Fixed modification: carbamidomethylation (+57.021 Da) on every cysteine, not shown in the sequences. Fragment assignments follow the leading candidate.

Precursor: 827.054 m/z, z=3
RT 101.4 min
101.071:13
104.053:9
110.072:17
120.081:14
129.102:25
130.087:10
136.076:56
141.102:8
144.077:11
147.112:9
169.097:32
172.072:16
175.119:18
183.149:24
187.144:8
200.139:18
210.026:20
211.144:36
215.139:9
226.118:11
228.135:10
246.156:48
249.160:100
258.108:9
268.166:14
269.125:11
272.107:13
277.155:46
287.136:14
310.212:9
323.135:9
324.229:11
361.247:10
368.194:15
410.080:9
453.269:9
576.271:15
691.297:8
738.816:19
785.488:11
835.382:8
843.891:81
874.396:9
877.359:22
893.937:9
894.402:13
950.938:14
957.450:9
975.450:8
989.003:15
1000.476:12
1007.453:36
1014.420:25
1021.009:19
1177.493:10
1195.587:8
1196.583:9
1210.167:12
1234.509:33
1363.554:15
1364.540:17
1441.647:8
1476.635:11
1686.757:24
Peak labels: none made
Candidate peptides: unknown
Measured neutral mass: 2478.140 Da

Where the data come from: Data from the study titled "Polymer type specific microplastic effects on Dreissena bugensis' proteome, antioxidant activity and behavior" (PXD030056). The analysed material came from Dreissena rostriformis bugensis. Sample conditions: material: digestive gland. Cleaved with trypsin. The instrument in this experiment was Q Exactive HF-X.